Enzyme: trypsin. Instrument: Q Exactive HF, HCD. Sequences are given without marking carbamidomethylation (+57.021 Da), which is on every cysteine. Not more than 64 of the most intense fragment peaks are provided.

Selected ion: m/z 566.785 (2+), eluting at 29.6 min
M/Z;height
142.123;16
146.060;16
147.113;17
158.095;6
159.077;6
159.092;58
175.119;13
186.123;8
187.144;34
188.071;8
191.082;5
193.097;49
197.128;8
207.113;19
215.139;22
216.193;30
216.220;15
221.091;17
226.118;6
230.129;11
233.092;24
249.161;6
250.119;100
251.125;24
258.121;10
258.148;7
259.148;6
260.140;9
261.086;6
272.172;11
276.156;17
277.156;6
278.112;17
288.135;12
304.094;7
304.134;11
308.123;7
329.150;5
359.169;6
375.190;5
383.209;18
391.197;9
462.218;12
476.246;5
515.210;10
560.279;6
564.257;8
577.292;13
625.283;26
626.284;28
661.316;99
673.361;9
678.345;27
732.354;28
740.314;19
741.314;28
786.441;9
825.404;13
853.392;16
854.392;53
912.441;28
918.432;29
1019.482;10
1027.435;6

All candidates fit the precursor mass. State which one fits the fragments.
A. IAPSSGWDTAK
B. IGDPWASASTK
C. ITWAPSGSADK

Answer C: ITWAPSGSADK.

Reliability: secure, 99%
Fragment matches: 147.113 = y1; 159.092 = imm. W; 187.144 = a2; 197.128 = b2-H2O; 215.139 = b2; 359.169 = internal TWA; 383.209 = b3-H2O; 515.210 = internal PSGSAD; 564.257 = y6; 661.316 = y7; 732.354 = y8; 918.432 = y9; 1019.482 = y10
Apparently also in the isolation window: NYLDYGEEK, charge 2, m/z 565.75; its peaks: 276.156 = y2; 278.112 = b2; 391.197 = b3; 462.218 = y4; 625.283 = y5; 740.314 = y6; 853.392 = y7